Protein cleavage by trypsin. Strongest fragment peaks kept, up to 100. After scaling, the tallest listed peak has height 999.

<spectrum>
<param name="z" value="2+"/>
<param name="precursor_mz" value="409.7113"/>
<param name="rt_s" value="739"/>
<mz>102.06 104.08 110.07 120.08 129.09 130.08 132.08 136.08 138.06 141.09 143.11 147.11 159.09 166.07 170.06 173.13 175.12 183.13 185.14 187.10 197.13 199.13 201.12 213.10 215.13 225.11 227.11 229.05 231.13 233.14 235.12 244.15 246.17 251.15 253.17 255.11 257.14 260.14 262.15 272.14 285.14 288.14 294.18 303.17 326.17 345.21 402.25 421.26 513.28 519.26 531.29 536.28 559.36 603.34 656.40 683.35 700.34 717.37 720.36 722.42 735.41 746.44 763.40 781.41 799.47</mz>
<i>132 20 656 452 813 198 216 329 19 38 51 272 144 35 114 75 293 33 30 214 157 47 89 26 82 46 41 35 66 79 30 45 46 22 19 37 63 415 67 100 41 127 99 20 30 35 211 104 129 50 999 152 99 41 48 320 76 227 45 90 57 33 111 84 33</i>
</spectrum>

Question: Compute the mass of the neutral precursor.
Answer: That works out to 817.408 Da: (m/z − 1.00728) × 2.

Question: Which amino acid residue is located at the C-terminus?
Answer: That is arginine (R).

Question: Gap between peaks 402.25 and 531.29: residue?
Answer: gap=129.04; residue=glutamate (E); residue mass=129.04

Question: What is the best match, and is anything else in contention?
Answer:
* TWEIGGR | 95%

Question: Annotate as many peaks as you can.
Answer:
102.06 immonium E
159.09 immonium W
175.12 y1
260.14 a2
288.14 b2
402.25 y4
513.28 y5-H2O
531.29 y5
700.34 y6-NH3
717.37 y6

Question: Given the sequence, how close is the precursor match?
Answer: The deviation from the calculated m/z of 409.7114 is -0.2 ppm.

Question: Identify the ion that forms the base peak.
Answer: The m/z 531.29 peak is y5, meaning the last 5 residues (EIGGR), charge 1+.

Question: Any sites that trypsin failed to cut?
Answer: No site was missed.

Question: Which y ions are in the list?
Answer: y1, y4, y5 and y6.